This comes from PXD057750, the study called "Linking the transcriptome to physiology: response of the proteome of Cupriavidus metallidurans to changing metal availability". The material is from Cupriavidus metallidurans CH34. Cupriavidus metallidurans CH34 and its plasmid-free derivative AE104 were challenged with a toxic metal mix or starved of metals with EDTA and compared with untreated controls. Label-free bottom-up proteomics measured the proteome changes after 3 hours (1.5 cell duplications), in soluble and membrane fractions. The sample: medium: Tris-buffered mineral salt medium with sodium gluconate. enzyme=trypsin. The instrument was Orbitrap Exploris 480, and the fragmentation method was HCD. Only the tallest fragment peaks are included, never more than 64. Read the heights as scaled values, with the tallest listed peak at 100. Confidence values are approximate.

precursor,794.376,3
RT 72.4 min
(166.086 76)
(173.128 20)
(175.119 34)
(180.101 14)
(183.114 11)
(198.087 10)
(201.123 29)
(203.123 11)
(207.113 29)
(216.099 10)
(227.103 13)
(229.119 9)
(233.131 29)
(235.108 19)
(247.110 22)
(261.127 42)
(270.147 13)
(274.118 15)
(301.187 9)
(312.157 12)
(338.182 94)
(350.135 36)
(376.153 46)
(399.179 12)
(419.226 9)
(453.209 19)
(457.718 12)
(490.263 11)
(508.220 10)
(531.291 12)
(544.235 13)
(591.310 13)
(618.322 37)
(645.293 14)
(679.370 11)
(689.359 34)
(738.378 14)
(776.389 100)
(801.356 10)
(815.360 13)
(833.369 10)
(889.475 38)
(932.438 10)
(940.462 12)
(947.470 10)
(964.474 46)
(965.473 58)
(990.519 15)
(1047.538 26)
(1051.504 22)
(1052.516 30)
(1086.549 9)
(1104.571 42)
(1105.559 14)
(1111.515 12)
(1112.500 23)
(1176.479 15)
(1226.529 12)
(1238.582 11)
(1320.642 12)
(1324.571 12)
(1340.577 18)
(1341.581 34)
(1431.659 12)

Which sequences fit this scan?
1. M[Oxidation]LDPATSTVEDTGGTLSASQVER 0.99

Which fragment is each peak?
175.12 is y(1) +R; 531.29 is y(4) +QVE; 618.32 is y(5) +S; 689.36 is y(6) +A; 776.39 is y(7) +S; 889.48 is y(8) +L; 990.52 is y(9) +T; 1047.54 is y(10) +G; 1104.57 is y(11) +G; 1320.64 is y(13) +DT; 261.13 is b(2) +M[Oxidation]L; 376.15 is b(3) +D; 544.24 is b(5) +PA; 645.29 is b(6) +T; 833.37 is b(8) +ST; 932.44 is b(9) +V; 1086.55 is y(11)-H2O; 1431.66 is y(14)-H2O; 312.16 is b(3)-CH4SO; 815.36 is b(8)-H2O; 233.13 is a(2); 198.09 is TGG-H2O internal; 216.10 is TGG internal; 270.15 is PAT internal

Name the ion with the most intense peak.
Identity of m/z 776.389: y(7) - the last 7 residues (SASQVER), charge 1+.